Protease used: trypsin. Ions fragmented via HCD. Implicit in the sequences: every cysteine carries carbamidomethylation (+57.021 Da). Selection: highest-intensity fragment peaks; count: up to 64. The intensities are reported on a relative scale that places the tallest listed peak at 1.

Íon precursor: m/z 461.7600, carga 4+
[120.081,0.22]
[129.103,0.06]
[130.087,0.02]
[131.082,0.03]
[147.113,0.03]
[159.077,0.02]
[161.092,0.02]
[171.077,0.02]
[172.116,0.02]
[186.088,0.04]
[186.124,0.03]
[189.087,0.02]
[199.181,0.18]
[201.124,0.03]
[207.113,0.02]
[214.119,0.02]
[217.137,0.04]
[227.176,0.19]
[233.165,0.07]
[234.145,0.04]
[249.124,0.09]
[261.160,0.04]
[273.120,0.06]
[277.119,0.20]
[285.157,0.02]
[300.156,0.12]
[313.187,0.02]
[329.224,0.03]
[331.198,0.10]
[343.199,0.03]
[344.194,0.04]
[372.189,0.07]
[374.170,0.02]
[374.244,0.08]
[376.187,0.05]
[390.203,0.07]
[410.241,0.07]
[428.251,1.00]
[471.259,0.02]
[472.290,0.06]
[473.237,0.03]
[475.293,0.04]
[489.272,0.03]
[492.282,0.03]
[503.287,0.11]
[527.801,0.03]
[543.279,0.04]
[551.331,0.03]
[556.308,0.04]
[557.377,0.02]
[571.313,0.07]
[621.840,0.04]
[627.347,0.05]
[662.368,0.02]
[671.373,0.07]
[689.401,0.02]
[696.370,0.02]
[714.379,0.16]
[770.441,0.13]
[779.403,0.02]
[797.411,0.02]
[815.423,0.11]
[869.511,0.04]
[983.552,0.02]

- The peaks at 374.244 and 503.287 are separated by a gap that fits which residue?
  Here the gap is 129.043, a match for glutamate (E) with its residue mass of 129.043.

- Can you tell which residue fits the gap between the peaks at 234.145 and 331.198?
  The residue matching the gap of 97.053 is proline (P), residue mass 97.053.

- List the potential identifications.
  LLFEVTSANVVKDPPSK
How sure: 0.99

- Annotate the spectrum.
  120.08 = immonium F, 129.10 = y1-H2O, 130.09 = y1-NH3, 131.08 = internal SA-CO, 147.11 = y1, 159.08 = internal SA, 161.09 = internal TS-CO, 171.08 = internal TS-H2O, 186.09 = internal AN, 186.12 = internal NV-CO, 189.09 = internal TS, 199.18 = a2, 201.12 = internal VT, 214.12 = internal NV, 227.18 = b2, 233.17 = internal LF-CO, 234.15 = y2, 249.12 = internal FE-CO, 261.16 = internal LF, 273.12 = internal SAN, 277.12 = internal FE, 285.16 = internal ANV, 313.19 = y3-H2O, 331.20 = y3, 343.20 = internal VKD, 372.19 = internal SANV, 374.17 = internal TSAN, 374.24 = b3, 376.19 = internal FEV, 390.20 = internal LFE, 410.24 = y4-H2O, 428.25 = y4, 475.29 = a4, 489.27 = internal LFEV, 492.28 = y9^2+, 503.29 = b4, 527.80 = y10^2+, 543.28 = y5, 571.31 = y11^2+, 621.84 = y12^2+, 662.37 = y13-H2O^2+, 671.37 = y6, 770.44 = y7, 869.51 = y8, 983.55 = y9

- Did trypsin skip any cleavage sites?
  The sequence shows 1: after K12.